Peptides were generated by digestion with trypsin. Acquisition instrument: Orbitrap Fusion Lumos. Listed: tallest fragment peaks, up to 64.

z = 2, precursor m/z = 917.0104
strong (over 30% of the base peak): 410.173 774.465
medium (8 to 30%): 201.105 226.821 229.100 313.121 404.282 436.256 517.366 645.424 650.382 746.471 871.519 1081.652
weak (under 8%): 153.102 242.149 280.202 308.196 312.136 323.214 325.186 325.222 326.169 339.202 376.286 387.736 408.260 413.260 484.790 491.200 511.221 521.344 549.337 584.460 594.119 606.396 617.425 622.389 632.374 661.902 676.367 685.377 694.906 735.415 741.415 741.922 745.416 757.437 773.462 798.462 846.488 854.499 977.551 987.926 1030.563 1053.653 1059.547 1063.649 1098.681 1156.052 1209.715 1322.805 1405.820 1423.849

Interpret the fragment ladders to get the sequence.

Neutral mass 1832.006 Da (precursor m/z 917.0104, 2+).

y series | from C-terminus | start H2O + H+ (19.018):
y2 313.121: +294.103 = a gap that fits F + M(+15.99), or M + Y (order open)
y3 410.173: +97.052 = P
y4 511.221: +101.048 = T
y? 1059.547: +548.326 = a stretch that the mass alone does not identify
The whole peptide (MH+) lies 773.47 above the last y ion, matching a stretch that the mass alone does not identify

The b ladder begins at 1.007 (a proton) and is read from the N-terminus:
b1 404.282: +403.275 = V with the terminal +304.21
b2 517.366: +113.084 = L/I
b3 645.424: +128.058 = Q
b4 774.465: +129.041 = E
b5 871.519: +97.054 = P
b7 1081.652: +210.133 = a gap that fits L/I + P (order open)
b8 1209.715: +128.063 = Q
b9 1322.805: +113.090 = L/I
b10 1423.849: +101.044 = T
Gap from the last b ion to MH+ - H2O: 391.15 = a stretch that the mass alone does not identify

Combined: [TMTpro]-VLQEP[gap 210.133]QLTP[gap 294.103]. These steps give only the mass of each gap. Read L as L or I.

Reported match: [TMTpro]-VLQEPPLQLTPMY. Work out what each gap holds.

PL weighs 210.137, for the gap of 210.133.
MY weighs 294.104, for the gap of 294.103.
Whole peptide: calculated 1832.008 Da, measured 1832.006.

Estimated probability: 0.99
Identified fragments:
- PM-CO internal, 201.105
- PM internal, 229.100
- LQ internal, 242.149
- PPL internal, 308.196
- y2, 313.121
- PLQ internal, 339.202
- a1, 376.286
- b1, 404.282
- y3, 410.173
- PPLQ internal, 436.256
- y4, 511.221
- b2, 517.366
- PPLQL internal, 549.337
- a3, 617.425
- b3, 645.424
- PPLQLT internal, 650.382
- a4, 746.471
- b4-NH3, 757.437
- b4, 774.465
- b5-NH3, 854.499
- b5, 871.519
- a7, 1053.653
- y9, 1059.547
- b7-H2O, 1063.649
- b7, 1081.652
- b8, 1209.715
- b9, 1322.805
- b10, 1423.849